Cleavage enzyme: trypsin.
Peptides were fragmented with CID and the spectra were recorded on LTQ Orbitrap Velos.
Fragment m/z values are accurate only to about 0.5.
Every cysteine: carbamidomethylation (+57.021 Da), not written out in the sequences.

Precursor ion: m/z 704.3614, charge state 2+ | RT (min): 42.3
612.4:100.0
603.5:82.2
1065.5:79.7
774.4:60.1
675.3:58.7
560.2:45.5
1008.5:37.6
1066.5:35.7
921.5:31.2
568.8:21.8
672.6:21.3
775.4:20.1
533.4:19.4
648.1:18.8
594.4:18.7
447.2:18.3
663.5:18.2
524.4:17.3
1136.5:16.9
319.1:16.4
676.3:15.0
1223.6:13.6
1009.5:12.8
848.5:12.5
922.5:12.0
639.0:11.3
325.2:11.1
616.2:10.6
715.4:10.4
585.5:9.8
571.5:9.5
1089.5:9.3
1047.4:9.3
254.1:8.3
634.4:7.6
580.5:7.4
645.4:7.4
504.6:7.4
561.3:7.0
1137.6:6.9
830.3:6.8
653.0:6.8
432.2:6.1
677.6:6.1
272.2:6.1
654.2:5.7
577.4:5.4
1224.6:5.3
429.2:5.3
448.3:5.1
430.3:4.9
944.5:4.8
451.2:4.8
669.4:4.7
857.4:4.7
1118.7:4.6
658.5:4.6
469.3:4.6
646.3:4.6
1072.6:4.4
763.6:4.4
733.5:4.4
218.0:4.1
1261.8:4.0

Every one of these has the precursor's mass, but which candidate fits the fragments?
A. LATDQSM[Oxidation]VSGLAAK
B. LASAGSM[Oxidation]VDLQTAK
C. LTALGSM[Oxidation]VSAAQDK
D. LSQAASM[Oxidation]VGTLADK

Candidate B. Matched b and y ion counts: 10 for A, 22 for B, 4 for C and 5 for D.

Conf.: 99%
Annotated peaks: 218.0 y2; 254.1 b3-H2O; 272.2 b3; 319.1 y3; 325.2 b4-H2O; 429.2 y4-H2O; 447.2 y4; 448.3 y4 iso1; 469.3 b6-H2O; 524.4 y10-H2O++; 533.4 y10++; 560.2 y5; 561.3 y5 iso1; 568.8 y11++; 603.5 y12-H2O++; 612.4 y12++; 616.2 b7-H2O; 634.4 b7; 639.0 y13-H2O++; 648.1 y13++; 675.3 y6; 676.3 y6 iso1; 715.4 b8-H2O; 733.5 b8; 774.4 y7; 775.4 y7 iso1; 830.3 b9-H2O; 848.5 b9; 921.5 y8; 922.5 y8 iso1; 1008.5 y9; 1009.5 y9 iso1; 1047.4 y10-H2O; 1065.5 y10; 1066.5 y10 iso1; 1072.6 b11-NH3; 1089.5 b11; 1118.7 y11-H2O; 1136.5 y11; 1137.6 y11 iso1; 1223.6 y12; 1224.6 y12 iso1